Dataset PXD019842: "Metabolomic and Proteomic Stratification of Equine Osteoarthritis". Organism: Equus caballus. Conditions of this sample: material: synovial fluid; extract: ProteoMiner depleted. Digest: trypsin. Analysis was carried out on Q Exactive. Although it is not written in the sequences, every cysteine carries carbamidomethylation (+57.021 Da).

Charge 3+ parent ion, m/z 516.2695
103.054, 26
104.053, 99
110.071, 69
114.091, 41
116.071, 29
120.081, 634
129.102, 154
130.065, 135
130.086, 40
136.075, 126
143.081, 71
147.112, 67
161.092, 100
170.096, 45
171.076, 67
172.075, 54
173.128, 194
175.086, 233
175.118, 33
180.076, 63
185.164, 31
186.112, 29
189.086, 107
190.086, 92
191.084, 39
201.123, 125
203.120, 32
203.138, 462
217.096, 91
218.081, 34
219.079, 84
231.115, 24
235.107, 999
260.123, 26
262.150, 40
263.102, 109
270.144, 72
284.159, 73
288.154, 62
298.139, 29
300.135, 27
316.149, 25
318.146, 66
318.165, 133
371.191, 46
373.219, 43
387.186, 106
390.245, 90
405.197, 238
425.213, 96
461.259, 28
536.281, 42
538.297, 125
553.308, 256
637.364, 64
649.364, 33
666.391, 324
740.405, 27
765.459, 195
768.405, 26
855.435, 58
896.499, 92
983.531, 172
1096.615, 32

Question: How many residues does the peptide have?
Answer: Length: 13 residues.

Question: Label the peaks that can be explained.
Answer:
104.053	Imm-M
120.081	Imm-F
129.102	y1-18
130.086	y1-17
136.075	Imm-Y
147.112	y1
161.092	internal TS-28
171.076	internal TS-18
173.128	internal SL-28
189.086	internal TS
191.084	internal SM-28
201.123	internal SL
203.120	internal MV-28
219.079	internal SM
231.115	internal MV
235.107	a2
263.102	b2
270.144	internal SLS-18
288.154	internal SLS
300.135	internal SMV-18
318.146	internal SMV
373.219	y3-17
390.245	y3
536.281	y4-17
553.308	y4
649.364	y5-17
666.391	y5
765.459	y6
896.499	y7
983.531	y8
1096.615	y9

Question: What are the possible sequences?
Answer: DFTSLSMVLYSRK, confident

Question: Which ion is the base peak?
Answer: That peak, m/z 235.107, is a2: the first 2 residues (DF), charge 1+, minus CO.

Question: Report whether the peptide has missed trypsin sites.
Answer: Yes, 1; the enzyme did not cut after R12.

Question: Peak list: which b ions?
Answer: b2.

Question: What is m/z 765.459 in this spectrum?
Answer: m/z 765.459 corresponds to y6, i.e. the last 6 residues (VLYSRK), charge 1+.